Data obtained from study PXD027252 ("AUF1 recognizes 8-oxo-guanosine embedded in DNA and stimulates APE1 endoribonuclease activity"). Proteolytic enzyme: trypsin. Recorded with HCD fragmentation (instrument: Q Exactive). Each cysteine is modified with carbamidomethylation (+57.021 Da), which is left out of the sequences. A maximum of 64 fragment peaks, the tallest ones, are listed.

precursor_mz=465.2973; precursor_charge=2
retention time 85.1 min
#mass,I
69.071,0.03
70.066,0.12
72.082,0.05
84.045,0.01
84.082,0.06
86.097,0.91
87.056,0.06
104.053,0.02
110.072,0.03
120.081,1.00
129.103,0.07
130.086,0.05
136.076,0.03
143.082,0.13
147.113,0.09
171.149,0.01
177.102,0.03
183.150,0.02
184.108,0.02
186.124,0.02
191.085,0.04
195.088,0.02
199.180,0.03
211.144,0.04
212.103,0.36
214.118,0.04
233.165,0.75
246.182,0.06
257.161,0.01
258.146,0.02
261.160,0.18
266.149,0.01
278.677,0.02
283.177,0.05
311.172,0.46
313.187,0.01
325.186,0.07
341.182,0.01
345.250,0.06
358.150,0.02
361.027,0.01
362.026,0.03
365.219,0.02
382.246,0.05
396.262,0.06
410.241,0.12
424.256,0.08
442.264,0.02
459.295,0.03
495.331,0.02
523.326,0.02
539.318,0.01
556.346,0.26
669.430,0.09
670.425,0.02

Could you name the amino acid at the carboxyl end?
K, lysine.

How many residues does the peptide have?
It contains 8 residues.

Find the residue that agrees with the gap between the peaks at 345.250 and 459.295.
It works out to 114.045, which fits asparagine (N) (residue mass 114.043).

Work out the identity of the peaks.
147.113 is y1 | 246.182 is y2 | 345.250 is y3 | 459.295 is y4 | 556.346 is y5 | 278.677 is y5 2+ | 669.430 is y6 | 261.160 is b2 | 129.103 is y1-H2O | 130.086 is y1-NH3 | 442.264 is y4-NH3 | 539.318 is y5-NH3 | 233.165 is a2 | 183.150 is int. IP-CO | 184.108 is int. PN-CO | 186.124 is int. NV-CO | 211.144 is int. IP | 212.103 is int. PN | 214.118 is int. NV | 311.172 is int. PNV | 313.187 is int. NVV | 325.186 is int. IPN | 410.241 is int. PNVV | 424.256 is int. IPNV | 70.066 is immonium P | 72.082 is immonium V | 84.082 is immonium K-NH3 | 86.097 is immonium L/I | 87.056 is immonium N | 120.081 is immonium F

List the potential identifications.
FIIPNVVK
Confidence: secure